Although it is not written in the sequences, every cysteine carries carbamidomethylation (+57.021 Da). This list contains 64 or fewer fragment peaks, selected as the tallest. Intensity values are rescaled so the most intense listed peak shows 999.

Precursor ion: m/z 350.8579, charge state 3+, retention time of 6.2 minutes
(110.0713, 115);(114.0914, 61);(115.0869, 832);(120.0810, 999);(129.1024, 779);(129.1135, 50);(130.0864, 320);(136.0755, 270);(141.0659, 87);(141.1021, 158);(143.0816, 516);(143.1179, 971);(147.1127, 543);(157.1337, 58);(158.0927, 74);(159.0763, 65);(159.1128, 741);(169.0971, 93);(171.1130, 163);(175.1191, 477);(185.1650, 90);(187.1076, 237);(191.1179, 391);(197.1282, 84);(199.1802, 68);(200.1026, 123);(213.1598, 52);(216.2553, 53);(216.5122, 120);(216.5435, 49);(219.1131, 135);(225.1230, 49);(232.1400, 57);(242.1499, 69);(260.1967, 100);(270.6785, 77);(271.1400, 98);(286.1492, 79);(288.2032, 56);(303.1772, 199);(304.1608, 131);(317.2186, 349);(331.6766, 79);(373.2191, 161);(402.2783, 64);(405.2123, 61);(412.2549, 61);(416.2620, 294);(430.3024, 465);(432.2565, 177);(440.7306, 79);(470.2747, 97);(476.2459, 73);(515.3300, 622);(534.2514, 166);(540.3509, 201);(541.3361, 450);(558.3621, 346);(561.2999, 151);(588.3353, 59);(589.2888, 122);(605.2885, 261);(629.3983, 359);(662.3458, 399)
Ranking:
  GLAFTEKER - 99%
Modified residues: none
Formula: C46H75N13O15
Monoisotopic mass: 1049.5506 Da
Share of listed intensity explained: 27%
Bond coverage: 7 of 8
Observed mass: 1049.552 Da
Residues the ladder does not order: G1-L2
Fragment annotation: 120.0810 Imm-F, 129.1135 Imm-R, 143.1179 a(2), 158.0927 y(1)-NH3, 171.1130 b(2), 175.1191 y(1), 242.1499 b(3), 286.1492 y(2)-H2O, 304.1608 y(2), 331.6766 y(5) 2+, 405.2123 y(6) 2+, 432.2565 y(3), 440.7306 y(7) 2+, 561.2999 y(4), 662.3458 y(5)

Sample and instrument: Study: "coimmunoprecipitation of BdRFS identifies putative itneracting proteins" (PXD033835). Organism: Brachypodium distachyon. Proteolysis: trypsin. Instrument: Q Exactive HF; fragmentation: HCD.